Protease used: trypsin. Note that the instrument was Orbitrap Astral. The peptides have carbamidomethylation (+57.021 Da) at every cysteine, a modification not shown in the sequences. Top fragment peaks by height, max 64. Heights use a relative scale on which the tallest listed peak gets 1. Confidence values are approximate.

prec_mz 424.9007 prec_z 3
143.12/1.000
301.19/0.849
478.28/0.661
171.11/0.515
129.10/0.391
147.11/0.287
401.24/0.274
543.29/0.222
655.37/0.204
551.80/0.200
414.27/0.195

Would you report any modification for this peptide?
Yes, the peptide bears oxidation on M3.

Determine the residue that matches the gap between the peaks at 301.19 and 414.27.
The step is 113.08; leucine or isoleucine (L/I) has residue mass 113.08 and matches it.

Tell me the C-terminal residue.
Residue: lysine (K).

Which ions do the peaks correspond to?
{"y(1) +K": 147.11, "y(3) +PG": 301.19, "y(4) +L": 414.27, "y(7)++ +HIH": 401.24, "y(9)++ +PG": 478.28, "y(10)++ +M(ox)": 551.80, "b(2) +GI": 171.11, "y(1)-H2O": 129.10, "a(2)": 143.12, "int(PGHIHL)": 655.37}

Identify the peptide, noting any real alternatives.
1. GIM(ox)PGHIHLPGK	0.98

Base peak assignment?
Ion a(2) is the peak at m/z 143.12: the first 2 residues (GI), charge 1+, minus CO.